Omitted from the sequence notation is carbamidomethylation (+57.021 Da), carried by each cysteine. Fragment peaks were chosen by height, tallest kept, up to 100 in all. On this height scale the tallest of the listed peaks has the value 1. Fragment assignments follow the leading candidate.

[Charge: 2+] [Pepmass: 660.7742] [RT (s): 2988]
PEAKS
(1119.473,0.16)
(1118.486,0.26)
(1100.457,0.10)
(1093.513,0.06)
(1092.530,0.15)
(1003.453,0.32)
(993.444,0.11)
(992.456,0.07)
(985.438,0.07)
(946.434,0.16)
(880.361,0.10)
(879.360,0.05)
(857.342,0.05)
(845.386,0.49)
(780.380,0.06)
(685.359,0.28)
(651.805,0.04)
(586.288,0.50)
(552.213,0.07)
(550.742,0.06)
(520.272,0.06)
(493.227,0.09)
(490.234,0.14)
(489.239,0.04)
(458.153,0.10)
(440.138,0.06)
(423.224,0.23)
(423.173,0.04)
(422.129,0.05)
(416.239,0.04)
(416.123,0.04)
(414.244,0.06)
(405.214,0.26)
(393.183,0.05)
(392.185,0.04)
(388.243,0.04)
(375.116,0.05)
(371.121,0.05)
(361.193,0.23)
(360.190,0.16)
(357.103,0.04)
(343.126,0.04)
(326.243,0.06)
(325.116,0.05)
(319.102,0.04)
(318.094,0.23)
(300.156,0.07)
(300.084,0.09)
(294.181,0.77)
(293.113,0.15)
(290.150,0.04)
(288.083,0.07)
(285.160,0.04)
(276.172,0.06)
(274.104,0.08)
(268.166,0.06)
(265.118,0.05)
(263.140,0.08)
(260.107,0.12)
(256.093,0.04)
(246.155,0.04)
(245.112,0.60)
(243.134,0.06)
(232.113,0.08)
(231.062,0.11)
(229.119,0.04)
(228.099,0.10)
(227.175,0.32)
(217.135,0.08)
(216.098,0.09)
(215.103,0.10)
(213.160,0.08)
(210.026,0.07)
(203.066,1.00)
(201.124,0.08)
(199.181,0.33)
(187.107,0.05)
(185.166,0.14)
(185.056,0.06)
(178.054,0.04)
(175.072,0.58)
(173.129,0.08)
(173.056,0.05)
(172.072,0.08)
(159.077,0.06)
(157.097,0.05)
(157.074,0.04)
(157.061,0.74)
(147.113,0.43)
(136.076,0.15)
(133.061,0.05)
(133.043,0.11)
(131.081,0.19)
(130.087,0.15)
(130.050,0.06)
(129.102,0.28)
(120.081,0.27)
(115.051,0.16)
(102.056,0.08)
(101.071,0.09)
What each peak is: 147.113 = y1+; 294.181 = y2+; 423.224 = y3+; 586.288 = y4+; 685.359 = y5+; 845.386 = y6+; 946.434 = y7+; 1003.453 = y8+; 1118.486 = y9+; 203.066 = b2+; 318.094 = b3+; 375.116 = b4+; 129.102 = y1-H2O+; 130.087 = y1-NH3+; 276.172 = y2-H2O+; 405.214 = y3-H2O+; 985.438 = y8-H2O+; 493.227 = y8-H2O++; 550.742 = y9-H2O++; 185.056 = b2-H2O+; 300.084 = b3-H2O+; 357.103 = b4-H2O+; 458.153 = b5-H2O+; 175.072 = a2+; 131.081 = int GT-CO; 159.077 = int GT; 173.056 = int DG; 231.062 = int DD; 232.113 = int CV-CO; 256.093 = int DGT-H2O; 260.107 = int CV; 263.140 = int VY; 265.118 = int YE-CO; 274.104 = int DGT; 288.083 = int DDG; 293.113 = int YE; 392.185 = int VYE; 423.173 = int CVY; 552.213 = int CVYE; 102.056 = Imm-E; 120.081 = Imm-F; 133.043 = Imm-C(cam); 136.076 = Imm-Y
Proposed peptides:
* SDDGTCVYEFK, probability 0.99
Chemical formula: C56H81N13O22S
Calculated mass: 1319.5340 Da
Precursor mass error: -0.1 ppm
Explained intensity: 58%
Backbone bonds with an ion: 9 of 10
Taxon: Marchantia polymorpha
Neutral mass: 1319.534 Da
Residues the ladder does not order: S1-D2

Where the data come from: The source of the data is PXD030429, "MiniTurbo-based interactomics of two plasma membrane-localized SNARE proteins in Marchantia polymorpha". The biological source of the sample is Marchantia polymorpha. The protease used was trypsin. Spectra were recorded on Q Exactive using HCD fragmentation.